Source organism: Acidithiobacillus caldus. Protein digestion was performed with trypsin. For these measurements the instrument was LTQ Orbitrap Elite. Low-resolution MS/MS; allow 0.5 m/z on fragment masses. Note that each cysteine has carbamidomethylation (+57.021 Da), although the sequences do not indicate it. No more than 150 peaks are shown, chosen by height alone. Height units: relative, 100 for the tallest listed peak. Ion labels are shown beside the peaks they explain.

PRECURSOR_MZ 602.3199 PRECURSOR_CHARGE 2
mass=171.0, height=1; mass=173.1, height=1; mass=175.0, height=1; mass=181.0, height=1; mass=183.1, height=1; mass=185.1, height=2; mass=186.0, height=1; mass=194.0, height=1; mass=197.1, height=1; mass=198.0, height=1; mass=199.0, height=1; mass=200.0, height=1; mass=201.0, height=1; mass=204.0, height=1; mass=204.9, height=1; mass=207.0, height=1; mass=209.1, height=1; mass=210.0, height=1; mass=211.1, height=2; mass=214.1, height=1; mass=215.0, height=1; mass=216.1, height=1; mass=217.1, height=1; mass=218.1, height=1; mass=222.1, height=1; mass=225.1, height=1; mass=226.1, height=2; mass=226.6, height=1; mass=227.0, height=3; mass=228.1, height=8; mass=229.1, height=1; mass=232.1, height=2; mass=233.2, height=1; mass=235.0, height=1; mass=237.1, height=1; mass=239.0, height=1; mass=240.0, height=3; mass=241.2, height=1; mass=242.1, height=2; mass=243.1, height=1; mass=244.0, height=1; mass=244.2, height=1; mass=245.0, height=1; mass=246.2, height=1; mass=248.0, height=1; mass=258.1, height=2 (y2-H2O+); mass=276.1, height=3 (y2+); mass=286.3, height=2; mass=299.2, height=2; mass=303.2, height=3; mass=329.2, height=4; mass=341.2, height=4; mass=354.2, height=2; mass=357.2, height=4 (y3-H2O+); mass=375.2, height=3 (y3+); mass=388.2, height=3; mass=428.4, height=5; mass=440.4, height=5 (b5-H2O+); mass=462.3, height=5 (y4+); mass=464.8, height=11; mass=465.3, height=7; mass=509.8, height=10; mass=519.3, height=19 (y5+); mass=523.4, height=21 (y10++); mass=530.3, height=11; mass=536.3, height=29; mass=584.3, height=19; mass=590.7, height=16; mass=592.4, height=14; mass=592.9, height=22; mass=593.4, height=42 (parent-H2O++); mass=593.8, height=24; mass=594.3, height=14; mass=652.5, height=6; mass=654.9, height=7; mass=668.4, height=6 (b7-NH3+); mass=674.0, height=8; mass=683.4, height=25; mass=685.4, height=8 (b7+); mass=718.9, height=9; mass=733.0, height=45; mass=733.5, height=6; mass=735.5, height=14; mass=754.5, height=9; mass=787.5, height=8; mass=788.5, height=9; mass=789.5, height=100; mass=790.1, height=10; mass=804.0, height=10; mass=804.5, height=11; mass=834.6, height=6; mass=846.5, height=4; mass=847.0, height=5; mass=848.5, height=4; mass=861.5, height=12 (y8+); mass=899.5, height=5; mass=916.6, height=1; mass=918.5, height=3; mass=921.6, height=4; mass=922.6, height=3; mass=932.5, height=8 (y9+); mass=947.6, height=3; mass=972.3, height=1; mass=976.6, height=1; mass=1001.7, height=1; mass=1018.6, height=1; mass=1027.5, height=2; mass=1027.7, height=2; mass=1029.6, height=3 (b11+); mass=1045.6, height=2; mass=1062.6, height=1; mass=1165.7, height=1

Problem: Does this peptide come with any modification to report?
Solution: No, there is none to report.

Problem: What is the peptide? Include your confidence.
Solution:
#1 SALADNLGSVTR (confident)

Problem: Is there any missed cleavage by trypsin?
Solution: Count: 0.

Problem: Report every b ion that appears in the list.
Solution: b7 and b11.

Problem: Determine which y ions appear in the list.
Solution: y2, y3, y4, y5, y8, y9 and y10.

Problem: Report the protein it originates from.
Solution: Sigma-54-dependent Fis family transcriptional regulator (BAE27_08760, A0A1E7YM37), residues 427 to 438; it is shared, with other genes numbering 1.